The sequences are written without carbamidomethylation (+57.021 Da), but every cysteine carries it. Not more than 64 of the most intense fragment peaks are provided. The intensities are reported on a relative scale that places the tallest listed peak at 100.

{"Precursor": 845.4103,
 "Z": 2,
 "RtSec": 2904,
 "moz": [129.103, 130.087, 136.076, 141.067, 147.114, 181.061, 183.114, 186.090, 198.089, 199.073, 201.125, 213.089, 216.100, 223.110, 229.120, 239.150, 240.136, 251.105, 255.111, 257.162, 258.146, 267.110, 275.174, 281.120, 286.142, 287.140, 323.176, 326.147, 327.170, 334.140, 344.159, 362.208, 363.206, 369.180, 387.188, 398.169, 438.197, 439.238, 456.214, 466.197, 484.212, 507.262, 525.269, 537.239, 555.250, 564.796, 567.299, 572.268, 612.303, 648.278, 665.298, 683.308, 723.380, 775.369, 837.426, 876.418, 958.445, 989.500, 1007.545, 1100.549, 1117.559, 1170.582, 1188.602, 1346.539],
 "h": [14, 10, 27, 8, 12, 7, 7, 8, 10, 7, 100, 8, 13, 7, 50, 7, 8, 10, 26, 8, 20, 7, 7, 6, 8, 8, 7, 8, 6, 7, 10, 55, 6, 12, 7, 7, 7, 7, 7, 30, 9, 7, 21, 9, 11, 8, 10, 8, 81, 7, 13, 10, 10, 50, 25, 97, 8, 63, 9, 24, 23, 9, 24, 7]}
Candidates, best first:
  DLGTNAQITYSYSQK picked at isotope +1: tentative
  DLGTN(+0.98)AQITYSYSQK: tentative
The 1 Da shift has two readings: isotope or deamidation.
From protein: Protocadherin-20 (PCDH20, Q8N6Y1)
Position in protein: 348-362
Precursor neutral mass: 1688.806 Da (M+1 peak)
Fragment matches for the first candidate: 129.10 [y1-H2O]; 130.09 [y1-NH3]; 136.08 [imm Y]; 147.11 [y1]; 186.09 [internal-NA]; 198.09 [internal-TN-H2O]; 201.13 [a2]; 216.10 [internal-TN]; 223.11 [internal-YS-CO]; 229.12 [b2]; 251.11 [internal-YS]; 257.16 [y2-H2O]; 258.15 [a3]; 275.17 [y2]; 286.14 [b3]; 287.14 [internal-TNA]; 344.16 [internal-GTNA]; 362.21 [y3]; 369.18 [b4-H2O]; 387.19 [b4]; 466.20 [internal-SYSQ]; 484.21 [b5-NH3]; 507.26 [y4-H2O]; 525.27 [y4]; 555.25 [b6-NH3]; 572.27 [b6]; 612.30 [y5]; 683.31 [b7-NH3]; 775.37 [y6]; 876.42 [y7]; 989.50 [y8]; 1117.56 [y9]; 1170.58 [y10-H2O]; 1188.60 [y10]

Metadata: The origin of the sample is Homo sapiens. Digestion enzyme: trypsin. Peptides were fragmented with HCD.